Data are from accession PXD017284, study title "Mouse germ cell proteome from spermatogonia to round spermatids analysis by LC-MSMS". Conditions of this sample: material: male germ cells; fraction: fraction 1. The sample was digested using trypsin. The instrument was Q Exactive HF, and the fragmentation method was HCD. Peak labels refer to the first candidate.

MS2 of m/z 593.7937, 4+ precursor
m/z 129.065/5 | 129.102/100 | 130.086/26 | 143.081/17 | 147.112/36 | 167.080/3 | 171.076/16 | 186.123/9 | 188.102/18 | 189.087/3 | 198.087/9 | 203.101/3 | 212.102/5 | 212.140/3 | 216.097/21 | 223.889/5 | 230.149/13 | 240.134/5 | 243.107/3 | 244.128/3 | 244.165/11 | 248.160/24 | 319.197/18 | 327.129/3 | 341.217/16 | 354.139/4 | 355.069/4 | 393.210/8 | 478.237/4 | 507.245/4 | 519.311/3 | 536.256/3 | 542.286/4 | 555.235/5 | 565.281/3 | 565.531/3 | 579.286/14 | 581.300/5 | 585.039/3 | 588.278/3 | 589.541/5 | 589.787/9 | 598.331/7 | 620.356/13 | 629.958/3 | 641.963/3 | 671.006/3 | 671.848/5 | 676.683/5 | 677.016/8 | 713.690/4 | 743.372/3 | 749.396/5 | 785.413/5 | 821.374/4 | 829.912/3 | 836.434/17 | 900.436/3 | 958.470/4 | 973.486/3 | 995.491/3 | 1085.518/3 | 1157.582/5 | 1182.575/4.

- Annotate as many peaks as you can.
  147.112 y1; 248.160 y2; 319.197 y3; 519.311 y5; 620.356 y6; 749.396 y7; 836.434 y8; 973.486 y9; 1157.582 y11; 579.286 y11 2+; 671.848 y13 2+; 676.683 y19 3+; 216.097 b2; 129.102 y1-H2O; 130.086 y1-NH3; 230.149 y2-H2O; 478.237 y9-H2O 2+; 198.087 b2-H2O; 327.129 b3-H2O; 188.102 a2; 589.541 precursor-NH3 4+; 171.076 int TS-H2O; 186.123 int KG; 189.087 int TS; 244.128 int KD; 354.139 int HSE; 589.787 precursor-NH3 4+ 13C; 677.016 y19 3+ 13C

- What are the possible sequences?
  NTEKDKGEQGKPSHSETSLATK
How sure: confident, 99%

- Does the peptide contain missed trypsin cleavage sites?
  The enzyme failed to cut after K4 and K6, giving a count of 2.

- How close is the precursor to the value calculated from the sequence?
  Theoretical m/z 593.7977; mass error -6.7 ppm.